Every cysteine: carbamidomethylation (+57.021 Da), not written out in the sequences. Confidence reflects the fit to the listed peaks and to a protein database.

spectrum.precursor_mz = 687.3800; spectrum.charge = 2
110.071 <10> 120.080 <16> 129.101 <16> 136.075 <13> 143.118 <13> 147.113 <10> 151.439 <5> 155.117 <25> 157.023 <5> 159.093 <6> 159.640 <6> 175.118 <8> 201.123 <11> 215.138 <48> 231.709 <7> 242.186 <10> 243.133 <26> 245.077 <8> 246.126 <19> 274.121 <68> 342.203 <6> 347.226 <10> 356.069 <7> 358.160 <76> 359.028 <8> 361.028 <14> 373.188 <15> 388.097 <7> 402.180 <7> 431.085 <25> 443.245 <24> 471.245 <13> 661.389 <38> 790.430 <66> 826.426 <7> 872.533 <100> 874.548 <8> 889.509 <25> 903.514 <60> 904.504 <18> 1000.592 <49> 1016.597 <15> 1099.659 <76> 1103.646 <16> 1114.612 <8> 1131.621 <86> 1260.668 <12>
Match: LEDILESINSIK
Match confidence: 99%
Modifications: none | Mass error: +0.4 ppm | Share of listed intensity explained: 45% | Backbone bonds with an ion: 8 of 11 | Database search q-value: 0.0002 | Protein match: Transmembrane emp24 domain-containing protein 5 (TMED5, Q9Y3A6) | Measured neutral mass: 1372.745 Da
Identified fragments:
ion	m/z
y1-18	129.101
y1	147.113
int SI	201.123
a2	215.138
y2-18	242.186
b2	243.133
int ED	245.077
int DIL	342.203
y3	347.226
b3	358.160
b4	471.245
y6	661.389
y7	790.430
y8	903.514
y9	1016.597
y10	1131.621
y11	1260.668

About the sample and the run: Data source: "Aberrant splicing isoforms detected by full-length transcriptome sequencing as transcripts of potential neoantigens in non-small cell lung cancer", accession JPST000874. The sample material stems from Homo sapiens. Recorded for this sample: material: cultured cells; health: non-small cell lung cancer; strain: VMRC-LCD; extract: tryptic peptides, SCX-StageTip fractionated. Proteins were proteolysed with trypsin. Data acquired on Orbitrap Fusion Lumos.